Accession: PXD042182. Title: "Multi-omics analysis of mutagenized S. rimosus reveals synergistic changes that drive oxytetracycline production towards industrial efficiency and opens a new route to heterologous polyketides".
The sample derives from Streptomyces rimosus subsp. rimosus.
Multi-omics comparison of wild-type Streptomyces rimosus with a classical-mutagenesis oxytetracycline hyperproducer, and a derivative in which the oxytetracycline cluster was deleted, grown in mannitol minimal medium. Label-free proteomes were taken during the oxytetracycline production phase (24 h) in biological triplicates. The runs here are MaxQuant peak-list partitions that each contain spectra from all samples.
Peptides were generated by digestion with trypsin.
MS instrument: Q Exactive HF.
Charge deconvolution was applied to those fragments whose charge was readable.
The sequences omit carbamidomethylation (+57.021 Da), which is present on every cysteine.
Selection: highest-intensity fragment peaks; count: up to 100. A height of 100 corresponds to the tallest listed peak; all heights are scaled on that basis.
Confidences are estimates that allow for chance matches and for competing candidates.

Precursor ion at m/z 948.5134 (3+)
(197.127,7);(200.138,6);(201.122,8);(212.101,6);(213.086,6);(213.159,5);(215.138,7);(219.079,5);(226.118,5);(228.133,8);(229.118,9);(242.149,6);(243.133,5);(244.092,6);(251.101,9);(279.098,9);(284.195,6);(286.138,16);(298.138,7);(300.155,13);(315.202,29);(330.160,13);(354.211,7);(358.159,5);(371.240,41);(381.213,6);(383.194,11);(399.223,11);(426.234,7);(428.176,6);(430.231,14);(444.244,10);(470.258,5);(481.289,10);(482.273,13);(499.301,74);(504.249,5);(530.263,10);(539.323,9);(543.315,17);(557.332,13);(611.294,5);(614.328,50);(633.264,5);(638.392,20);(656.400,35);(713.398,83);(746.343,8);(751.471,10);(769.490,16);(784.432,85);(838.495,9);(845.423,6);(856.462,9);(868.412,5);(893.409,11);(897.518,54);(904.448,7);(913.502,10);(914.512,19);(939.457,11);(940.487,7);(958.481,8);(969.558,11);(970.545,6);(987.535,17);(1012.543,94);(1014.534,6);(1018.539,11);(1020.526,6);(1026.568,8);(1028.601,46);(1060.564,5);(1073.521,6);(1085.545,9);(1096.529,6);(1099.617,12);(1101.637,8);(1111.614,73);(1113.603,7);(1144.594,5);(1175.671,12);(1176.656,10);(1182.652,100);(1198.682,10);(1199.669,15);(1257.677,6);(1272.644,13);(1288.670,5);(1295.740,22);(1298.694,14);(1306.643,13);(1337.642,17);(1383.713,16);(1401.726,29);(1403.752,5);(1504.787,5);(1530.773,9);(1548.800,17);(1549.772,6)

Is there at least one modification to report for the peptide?
No reportable modification.

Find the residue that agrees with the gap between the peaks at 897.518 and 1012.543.
The gap is 115.025, which matches aspartate (D), residue mass 115.027.

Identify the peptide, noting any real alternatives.
1) LGTTALVLSMIEDGFIAVDLAVDQPVR: 99%

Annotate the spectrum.
197.127 → int(PV)
201.122 → int(LS)
213.159 → int(LV)
215.138 → int(IE-CO)
219.079 → int(SM)
226.118 → int(QP)
229.118 → int(DL)
243.133 → int(IE)
244.092 → int(DQ)
284.195 → int(ALV)
286.138 → int(AVD)
300.155 → int(DLA)
354.211 → y3-NH3
358.159 → int(IED)
371.240 → y3
399.223 → int(IAVD)
426.234 → b5-H2O
444.244 → b5
481.289 → y4-H2O
482.273 → y4-NH3
499.301 → y4
539.323 → b6-H2O
557.332 → b6
614.328 → y5
638.392 → b7-H2O
656.400 → b7
713.398 → y6
751.471 → b8-H2O
769.490 → b8
784.432 → y7
838.495 → b9-H2O
897.518 → y8
969.558 → b10-H2O
1012.543 → y9
1111.614 → y10
1182.652 → y11
1295.740 → y12
1383.713 → b14-H2O
1401.726 → b14
1530.773 → b15-H2O
1548.800 → b15